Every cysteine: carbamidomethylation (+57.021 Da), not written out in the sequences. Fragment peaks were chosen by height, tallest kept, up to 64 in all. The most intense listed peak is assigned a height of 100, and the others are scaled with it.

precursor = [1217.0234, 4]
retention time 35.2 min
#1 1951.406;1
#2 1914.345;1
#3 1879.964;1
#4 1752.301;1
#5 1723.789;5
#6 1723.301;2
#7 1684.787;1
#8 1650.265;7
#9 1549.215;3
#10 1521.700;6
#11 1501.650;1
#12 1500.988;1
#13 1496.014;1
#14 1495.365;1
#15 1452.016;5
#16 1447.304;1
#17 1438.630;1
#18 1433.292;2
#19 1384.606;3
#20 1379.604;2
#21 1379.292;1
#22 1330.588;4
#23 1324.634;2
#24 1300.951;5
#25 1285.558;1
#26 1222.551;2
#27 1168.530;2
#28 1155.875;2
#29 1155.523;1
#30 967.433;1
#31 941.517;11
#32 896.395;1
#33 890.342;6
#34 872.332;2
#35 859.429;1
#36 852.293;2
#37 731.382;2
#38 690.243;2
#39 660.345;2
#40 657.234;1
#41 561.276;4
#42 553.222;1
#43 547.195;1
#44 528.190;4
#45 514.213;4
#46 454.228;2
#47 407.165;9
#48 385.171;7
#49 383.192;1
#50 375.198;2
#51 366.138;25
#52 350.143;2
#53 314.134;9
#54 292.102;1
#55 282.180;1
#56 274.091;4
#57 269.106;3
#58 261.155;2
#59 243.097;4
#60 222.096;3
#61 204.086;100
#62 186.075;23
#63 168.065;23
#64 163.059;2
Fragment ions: none
Best candidate: unidentified

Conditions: The proteins underwent trypsin digestion. Fragmentation was carried out by HCD.